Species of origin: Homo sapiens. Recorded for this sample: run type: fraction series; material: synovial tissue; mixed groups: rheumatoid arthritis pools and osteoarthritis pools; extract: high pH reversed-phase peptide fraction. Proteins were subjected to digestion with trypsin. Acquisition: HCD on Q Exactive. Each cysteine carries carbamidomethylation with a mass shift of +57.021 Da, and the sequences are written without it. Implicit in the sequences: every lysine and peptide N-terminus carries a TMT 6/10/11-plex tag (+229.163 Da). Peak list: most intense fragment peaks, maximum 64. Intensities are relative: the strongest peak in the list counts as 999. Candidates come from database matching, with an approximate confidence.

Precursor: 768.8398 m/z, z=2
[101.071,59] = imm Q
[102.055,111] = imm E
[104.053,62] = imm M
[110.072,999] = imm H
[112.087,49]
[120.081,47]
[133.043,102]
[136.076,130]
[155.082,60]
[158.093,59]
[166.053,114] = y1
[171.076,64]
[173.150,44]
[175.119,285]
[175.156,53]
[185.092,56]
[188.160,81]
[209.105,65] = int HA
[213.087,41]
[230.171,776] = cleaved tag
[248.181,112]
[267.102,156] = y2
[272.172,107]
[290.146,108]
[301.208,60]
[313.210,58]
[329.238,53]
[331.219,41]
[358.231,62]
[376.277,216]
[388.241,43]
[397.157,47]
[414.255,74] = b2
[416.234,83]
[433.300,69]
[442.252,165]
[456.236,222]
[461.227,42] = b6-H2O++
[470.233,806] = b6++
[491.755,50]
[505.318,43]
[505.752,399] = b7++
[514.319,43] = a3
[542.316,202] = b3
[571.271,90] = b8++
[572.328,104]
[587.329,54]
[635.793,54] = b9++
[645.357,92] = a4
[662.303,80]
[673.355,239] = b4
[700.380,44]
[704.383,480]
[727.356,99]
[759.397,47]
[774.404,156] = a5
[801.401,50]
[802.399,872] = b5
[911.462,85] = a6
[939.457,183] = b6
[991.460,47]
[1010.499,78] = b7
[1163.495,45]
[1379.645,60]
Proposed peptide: PSQMEHAMETM(+15.99) (99%)
Mods: oxidation on M11 | Molecular formula: C59[13C]4H102N15[15N]O22S3 | Precursor error: +1.9 ppm | Bond coverage: 9 of 10 | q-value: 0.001 | Protein: Protein S100-A10 (S100A10, P60903) | Peptide ends: one end was not made by the enzyme